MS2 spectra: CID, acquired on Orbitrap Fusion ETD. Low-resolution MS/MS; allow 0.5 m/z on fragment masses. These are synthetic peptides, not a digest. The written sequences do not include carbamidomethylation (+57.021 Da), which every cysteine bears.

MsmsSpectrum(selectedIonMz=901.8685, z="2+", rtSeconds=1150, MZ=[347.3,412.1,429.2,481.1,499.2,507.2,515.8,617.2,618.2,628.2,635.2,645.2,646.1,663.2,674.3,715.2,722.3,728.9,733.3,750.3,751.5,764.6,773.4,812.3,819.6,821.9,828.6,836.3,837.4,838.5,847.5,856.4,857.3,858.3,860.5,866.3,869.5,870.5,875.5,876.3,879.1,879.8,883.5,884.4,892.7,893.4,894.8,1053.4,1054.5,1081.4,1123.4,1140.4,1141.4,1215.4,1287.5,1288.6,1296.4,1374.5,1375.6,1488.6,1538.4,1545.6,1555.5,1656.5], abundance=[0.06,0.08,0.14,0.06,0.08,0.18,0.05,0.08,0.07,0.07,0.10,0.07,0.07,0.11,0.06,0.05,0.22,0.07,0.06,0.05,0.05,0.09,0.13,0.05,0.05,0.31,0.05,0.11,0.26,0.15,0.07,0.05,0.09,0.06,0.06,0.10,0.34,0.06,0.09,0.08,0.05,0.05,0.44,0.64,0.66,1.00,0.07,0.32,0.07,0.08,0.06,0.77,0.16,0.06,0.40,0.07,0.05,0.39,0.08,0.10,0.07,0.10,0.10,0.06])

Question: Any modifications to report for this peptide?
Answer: No.

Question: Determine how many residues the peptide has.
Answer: Length: 16 residues.

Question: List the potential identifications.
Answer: CPGNSFSCGNSQCVTK 0.99

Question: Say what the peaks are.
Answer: y3+ at 347.3, y4+ at 507.2, y6+ at 722.3, y7+ at 836.3, y8+ at 893.4, y9+ at 1053.4, y10+ at 1140.4, y11+ at 1287.5, y12+ at 1374.5, y13+ at 1488.6, y14+ at 1545.6, y14++ at 773.4, y15++ at 821.9, b4+ at 429.2, b6+ at 663.2, b7+ at 750.3, b10+ at 1081.4, b12+ at 1296.4, b14+ at 1555.5, b15+ at 1656.5, y5-H2O+ at 617.2, y10-NH3+ at 1123.4, y14-H2O++ at 764.6, b4-NH3+ at 412.1, b5-NH3+ at 499.2, b6-H2O+ at 645.2, b6-NH3+ at 646.1, b7-NH3+ at 733.3, b14-NH3+ at 1538.4, y5+ or a6+ at 635.2, prec-H2O++ at 892.7, y9+ iso1 at 1054.5, y10+ iso1 at 1141.4, y11+ iso1 at 1288.6, y12+ iso1 at 1375.6

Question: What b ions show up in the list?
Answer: b4, b6, b7, b10, b12, b14 and b15.

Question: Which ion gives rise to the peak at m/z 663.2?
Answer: m/z 663.2 is assigned as b6+, that is, the first 6 residues (CPGNSF), charge 1+.

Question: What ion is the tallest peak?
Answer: The peak at m/z 893.4 belongs to y8+, i.e. the last 8 residues (GNSQCVTK), charge 1+.

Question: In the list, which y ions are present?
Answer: y3, y4, y6, y7, y8, y9, y10, y11, y12, y13, y14 and y15.